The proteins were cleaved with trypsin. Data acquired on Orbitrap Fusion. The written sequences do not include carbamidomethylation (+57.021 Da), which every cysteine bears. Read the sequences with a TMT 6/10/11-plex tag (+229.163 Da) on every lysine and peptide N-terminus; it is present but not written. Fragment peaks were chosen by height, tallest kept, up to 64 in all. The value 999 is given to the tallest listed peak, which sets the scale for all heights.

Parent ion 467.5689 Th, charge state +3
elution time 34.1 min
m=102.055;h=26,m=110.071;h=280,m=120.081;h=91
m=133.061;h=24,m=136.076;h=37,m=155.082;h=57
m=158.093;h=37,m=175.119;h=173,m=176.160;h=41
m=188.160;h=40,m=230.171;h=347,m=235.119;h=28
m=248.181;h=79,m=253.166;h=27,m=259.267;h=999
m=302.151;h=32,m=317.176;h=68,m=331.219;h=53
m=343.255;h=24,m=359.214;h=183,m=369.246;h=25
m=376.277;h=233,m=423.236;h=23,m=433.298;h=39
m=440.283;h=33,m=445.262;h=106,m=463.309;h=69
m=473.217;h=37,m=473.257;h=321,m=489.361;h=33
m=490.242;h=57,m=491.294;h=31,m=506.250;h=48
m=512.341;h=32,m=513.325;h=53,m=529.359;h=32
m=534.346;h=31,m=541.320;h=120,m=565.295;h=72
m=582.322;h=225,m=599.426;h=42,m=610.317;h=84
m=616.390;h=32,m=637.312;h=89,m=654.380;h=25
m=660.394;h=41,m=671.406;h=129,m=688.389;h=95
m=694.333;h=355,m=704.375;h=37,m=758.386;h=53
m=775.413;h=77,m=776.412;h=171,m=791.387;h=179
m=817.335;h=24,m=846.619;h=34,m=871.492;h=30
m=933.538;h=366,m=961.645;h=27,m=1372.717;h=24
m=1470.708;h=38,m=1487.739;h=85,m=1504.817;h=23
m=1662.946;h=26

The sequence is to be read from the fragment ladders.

Precursor (3+) at m/z 467.5689: neutral mass 1399.685 Da.

Here is the y series, read from the C-terminus and starting from water plus a proton (19.018):
y1 175.119: +156.101 = R
y3 490.242: +315.123 = a gap, perhaps E + W
y4 637.312: +147.070 = F
y5 694.333: +57.021 = G
y6 791.387: +97.054 = P
From the last y ion up to MH+: 609.31 = a gap of unknown composition

b ladder as read from the N-terminus, with a proton (1.007) as the base:
b1 359.214: +358.207 = E with the terminal +229.16
b2 473.257: +114.043 = N
b3 610.317: +137.060 = H

That gives ENHPGF[315.123]R; these steps do not settle the rest.

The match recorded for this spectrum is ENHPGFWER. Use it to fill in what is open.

Gap 315.123 -> WE (315.122)
The whole peptide comes to 1399.684 Da, against 1399.685 measured.

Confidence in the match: confident
Annotation: y1 +R (175.119), y3 +WE (490.242), y4 +F (637.312), y5 +G (694.333), y6 +P (791.387), b1 +E (359.214), b2 +N (473.257), b3 +H (610.317), y1-NH3 (158.093), y3-NH3 (473.217), a1 (331.219), a2 (445.262), a3 (582.322), int. PGF (302.151), immonium E (102.055), immonium H (110.071), immonium F (120.081), intact tag (230.171)